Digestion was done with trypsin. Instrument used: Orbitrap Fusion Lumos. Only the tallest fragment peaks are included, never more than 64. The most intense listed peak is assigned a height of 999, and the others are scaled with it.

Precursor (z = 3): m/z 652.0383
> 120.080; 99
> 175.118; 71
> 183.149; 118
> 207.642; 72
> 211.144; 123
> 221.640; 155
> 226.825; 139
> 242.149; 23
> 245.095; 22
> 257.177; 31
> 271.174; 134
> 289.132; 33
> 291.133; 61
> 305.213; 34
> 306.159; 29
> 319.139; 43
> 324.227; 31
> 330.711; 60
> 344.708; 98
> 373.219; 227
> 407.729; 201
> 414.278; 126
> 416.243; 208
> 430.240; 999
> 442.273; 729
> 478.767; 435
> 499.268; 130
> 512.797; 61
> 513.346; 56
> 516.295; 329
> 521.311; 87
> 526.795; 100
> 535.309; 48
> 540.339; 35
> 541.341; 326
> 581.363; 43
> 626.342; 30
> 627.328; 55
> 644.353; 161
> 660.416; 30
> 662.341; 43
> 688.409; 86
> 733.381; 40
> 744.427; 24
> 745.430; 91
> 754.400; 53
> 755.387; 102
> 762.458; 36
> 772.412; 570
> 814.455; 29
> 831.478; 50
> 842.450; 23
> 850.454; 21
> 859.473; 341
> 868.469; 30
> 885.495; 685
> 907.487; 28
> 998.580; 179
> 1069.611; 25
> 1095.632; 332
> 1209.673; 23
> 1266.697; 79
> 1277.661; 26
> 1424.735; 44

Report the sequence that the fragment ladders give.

The precursor, m/z 652.0383 with charge state 3+, has neutral mass 1953.093 Da.

Start at 19.018 (water plus a proton) and follow the y series from the C-terminus:
y1 175.118: +156.100 = R
y2 306.159: +131.041 = M
y4 516.295: +210.136 = a gap (could be L/I + P, in either order)
y5 644.353: +128.058 = Q
y6 772.412: +128.059 = Q
y7 885.495: +113.083 = L/I
y8 998.580: +113.085 = L/I
y9 1095.632: +97.052 = P
y10 1209.673: +114.041 = N
y11 1266.697: +57.024 = G
Subtracting the last y ion from MH+: 687.40 = a stretch of undetermined residues

The b-ion series, read from the N-terminus, with a start of 1.007 (one proton):
b1 442.273: +441.266 = H with the terminal +304.21
b2 541.341: +99.068 = V
b3 688.409: +147.068 = F
b4 745.430: +57.021 = G
b5 859.473: +114.043 = N
b7 1069.611: +210.138 = a gap (could be L/I + P, in either order)

That gives [TMTpro]-HVFGNPLLQQ[gap 210.136]MR; these steps do not settle the rest. Leu and Ile weigh the same, so both are written L.

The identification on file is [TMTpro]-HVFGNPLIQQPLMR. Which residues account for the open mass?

The gap of 210.136 is PL, calculated 210.137.
Its calculated mass is 1953.094 Da, and the precursor gives 1953.093.

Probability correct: 0.99
What each peak is: y1+ 175.118, y2+ 306.159, y4+ 516.295, y5+ 644.353, y6+ 772.412, y7+ 885.495, y8+ 998.580, y9+ 1095.632, y10+ 1209.673, y11+ 1266.697, b1+ 442.273, b1++ 221.640, b2+ 541.341, b2++ 271.174, b3+ 688.409, b3++ 344.708, b4+ 745.430, b4++ 373.219, b5+ 859.473, b5++ 430.240, b6++ 478.767, b7+ 1069.611, b7++ 535.309, y2-NH3+ 289.132, y4-NH3+ 499.268, y5-NH3+ 627.328, y6-NH3+ 755.387, y7-NH3+ 868.469, b5-NH3+ 842.450, b7-NH3++ 526.795, a1+ 414.278, a2+ 513.346, a3+ 660.416, a5+ 831.478, internal-PL-CO 183.149, internal-PL 211.144, internal-IQ 242.149, internal-FGN 319.139, internal-PLI 324.227, F immonium 120.080, intact tag 305.213